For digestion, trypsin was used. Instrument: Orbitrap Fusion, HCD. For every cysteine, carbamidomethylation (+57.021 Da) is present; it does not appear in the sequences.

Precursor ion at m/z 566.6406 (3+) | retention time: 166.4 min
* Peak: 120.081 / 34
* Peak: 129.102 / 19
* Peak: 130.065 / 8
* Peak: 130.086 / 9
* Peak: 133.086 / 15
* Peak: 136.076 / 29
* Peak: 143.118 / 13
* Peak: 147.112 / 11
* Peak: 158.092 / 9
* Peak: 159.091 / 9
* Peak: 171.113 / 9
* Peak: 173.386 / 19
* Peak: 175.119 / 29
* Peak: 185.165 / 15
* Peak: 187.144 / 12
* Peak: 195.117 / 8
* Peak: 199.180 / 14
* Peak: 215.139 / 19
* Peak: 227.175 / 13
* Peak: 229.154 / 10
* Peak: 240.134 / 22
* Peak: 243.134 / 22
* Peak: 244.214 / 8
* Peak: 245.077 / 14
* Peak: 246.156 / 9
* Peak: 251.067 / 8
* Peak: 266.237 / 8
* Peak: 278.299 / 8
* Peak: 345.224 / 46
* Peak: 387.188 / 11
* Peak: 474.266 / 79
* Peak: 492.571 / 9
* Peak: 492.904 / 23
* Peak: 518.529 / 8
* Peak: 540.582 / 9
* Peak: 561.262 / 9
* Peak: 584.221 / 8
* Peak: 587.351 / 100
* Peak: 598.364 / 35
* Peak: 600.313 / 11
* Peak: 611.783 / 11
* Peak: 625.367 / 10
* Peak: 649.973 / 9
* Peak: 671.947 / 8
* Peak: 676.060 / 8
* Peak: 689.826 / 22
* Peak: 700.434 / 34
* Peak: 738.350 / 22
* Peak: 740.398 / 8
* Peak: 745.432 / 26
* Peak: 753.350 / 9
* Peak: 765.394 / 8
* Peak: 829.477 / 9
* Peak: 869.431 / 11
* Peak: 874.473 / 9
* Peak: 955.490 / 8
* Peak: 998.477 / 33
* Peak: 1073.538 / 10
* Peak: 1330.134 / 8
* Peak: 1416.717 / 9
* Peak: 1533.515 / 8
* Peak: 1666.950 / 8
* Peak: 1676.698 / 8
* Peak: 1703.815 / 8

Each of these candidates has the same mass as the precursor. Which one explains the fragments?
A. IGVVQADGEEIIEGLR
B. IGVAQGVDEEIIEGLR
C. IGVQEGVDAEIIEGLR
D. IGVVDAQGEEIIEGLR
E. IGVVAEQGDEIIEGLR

Candidate B, IGVAQGVDEEIIEGLR. Ion types: b and y; matched: 10 for A, 12 for B, 9 for C, 10 for D and 9 for E.

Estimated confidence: confident, 99%
Annotation:
143.118,a(2)
158.092,y(1)-NH3
171.113,b(2)
175.119,y(1)
345.224,y(3)
474.266,y(4)
587.351,y(5)
625.367,b(7)
700.434,y(6)
740.398,b(8)
829.477,y(7)
869.431,b(9)
998.477,b(10)
1073.538,y(9)